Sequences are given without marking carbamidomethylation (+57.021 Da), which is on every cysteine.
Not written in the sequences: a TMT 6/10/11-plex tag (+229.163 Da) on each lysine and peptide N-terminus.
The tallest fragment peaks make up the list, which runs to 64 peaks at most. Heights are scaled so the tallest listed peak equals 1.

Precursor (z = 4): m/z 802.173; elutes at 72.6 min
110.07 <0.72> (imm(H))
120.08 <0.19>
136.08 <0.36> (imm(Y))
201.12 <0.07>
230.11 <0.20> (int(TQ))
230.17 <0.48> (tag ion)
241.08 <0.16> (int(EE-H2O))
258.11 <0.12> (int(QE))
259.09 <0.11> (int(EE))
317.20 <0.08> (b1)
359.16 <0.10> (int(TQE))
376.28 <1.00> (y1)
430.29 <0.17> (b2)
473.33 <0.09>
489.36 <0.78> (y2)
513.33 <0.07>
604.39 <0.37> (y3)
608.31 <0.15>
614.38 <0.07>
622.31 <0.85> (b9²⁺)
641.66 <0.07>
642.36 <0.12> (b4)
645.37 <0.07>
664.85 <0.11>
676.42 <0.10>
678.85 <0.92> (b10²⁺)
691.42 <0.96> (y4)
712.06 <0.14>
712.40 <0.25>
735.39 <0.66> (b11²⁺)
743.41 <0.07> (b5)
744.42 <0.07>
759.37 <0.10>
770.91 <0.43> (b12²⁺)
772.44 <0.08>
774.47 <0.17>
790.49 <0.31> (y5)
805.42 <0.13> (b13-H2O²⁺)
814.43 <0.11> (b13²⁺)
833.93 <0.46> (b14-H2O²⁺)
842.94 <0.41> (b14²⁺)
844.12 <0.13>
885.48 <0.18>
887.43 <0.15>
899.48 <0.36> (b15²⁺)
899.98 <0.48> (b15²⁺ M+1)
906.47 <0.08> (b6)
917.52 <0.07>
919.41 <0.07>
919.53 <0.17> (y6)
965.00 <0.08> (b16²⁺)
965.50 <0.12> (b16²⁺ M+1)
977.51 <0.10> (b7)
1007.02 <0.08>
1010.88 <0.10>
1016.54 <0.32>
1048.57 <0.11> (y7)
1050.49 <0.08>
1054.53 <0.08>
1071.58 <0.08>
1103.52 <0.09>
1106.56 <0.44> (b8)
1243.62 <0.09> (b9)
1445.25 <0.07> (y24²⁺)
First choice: SIPDTYAEHLIASGLMTQEEVSDIK
Reliability: 99%
PTMs: only the fixed ones
Cleavages seen: 22 of 24
Species: Mus musculus
Observed mass: 3204.663 Da
Order taken from the database: P3-D4, T17-Q18

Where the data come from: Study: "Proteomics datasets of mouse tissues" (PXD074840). The sample is from Mus musculus. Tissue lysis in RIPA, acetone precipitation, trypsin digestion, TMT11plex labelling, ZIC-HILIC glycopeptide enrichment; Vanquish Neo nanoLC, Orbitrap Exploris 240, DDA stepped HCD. Experimental condition: strain: C57BL/6N; sex: male and female mixed in TMT set. For digestion, trypsin was used. Mass spectrometer Orbitrap Exploris 240, fragmentation HCD.